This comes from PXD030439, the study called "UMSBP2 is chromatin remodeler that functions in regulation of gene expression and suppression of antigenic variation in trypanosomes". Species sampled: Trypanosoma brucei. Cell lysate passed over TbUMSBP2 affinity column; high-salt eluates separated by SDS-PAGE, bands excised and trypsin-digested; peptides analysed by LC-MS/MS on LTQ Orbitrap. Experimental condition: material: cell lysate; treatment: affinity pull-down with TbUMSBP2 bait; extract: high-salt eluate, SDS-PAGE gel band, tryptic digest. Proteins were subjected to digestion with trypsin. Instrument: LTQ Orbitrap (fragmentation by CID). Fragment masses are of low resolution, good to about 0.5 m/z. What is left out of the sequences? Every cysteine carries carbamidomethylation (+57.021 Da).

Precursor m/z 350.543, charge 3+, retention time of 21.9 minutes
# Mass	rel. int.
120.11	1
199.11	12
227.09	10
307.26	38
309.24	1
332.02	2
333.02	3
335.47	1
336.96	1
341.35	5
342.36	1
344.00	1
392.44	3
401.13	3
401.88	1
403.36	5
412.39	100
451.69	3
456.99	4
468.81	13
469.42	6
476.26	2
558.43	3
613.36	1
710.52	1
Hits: {"IILPHETAR": "near certain"}
Elemental formula: C47H80N14O13
Intensity explained: 79%
Cleavages seen: 4 of 8
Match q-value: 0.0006
Species: Trypanosoma brucei
Residues whose order the peaks leave open: L3-P4, E6-R9
Interpreted peaks:
| m/z | ion |
|---|---|
| 199.11 | a2 |
| 227.09 | b2 |
| 307.26 | y5^2 |
| 412.39 | y7^2 |
| 468.81 | y8^2 |
| 476.26 | y4 |
| 613.36 | y5 |